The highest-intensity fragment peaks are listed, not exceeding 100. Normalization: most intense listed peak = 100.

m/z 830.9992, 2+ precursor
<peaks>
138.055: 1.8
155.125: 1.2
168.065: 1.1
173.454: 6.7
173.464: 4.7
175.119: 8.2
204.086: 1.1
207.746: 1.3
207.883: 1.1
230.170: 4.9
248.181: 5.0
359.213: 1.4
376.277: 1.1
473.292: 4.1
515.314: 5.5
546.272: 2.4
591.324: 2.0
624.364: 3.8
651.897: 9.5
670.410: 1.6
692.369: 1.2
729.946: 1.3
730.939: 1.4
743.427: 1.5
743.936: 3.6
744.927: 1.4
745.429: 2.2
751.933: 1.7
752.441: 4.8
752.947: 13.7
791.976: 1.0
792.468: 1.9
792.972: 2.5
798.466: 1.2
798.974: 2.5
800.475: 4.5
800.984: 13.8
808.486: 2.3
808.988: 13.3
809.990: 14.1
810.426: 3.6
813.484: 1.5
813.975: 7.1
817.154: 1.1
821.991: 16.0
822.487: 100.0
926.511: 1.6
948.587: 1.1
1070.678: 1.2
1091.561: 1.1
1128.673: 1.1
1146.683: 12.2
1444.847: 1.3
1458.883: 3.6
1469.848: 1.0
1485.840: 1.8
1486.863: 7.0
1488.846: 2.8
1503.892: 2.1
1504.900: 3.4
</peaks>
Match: [TMT6plex]-ERPTK[TMT6plex]PTAFR
Match confidence: very strong
PTMs: a TMT 6/10/11-plex tag on the N-terminus and a TMT 6/10/11-plex tag on K5
Precursor error: +0.7 ppm
Explained intensity: 55%
Bond coverage: 6 of 9
Protein match: Parkin coregulated gene protein (PACRG, Q96M98)
Position in protein: 64-73
Observed mass: 1659.984 Da
Order not fixed by the main ion series: P3-T4, P6-A8
Assigned peaks:
- y_1, 175.119
- tag ion, 230.170
- b_1, 359.213
- b_2, 515.314
- y_5, 591.324
- y_9(2+), 651.897
- b_8(2+), 670.410
- b_9(2+), 743.936
- p-18(2+), 821.991
- p-17(2+), 822.487
- y_6, 948.587
- b_5, 1070.678
- y_8-18, 1128.673
- y_8, 1146.683
- a_9, 1458.883
- b_9-17, 1469.848
- b_9, 1486.863

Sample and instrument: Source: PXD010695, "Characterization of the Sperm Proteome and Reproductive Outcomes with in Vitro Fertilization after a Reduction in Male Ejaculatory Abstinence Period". The sample derives from Homo sapiens. The sample: material: sperm from semen; clinical group: normal. Proteins were cut into peptides with trypsin. Run on Orbitrap Fusion, fragmented with HCD.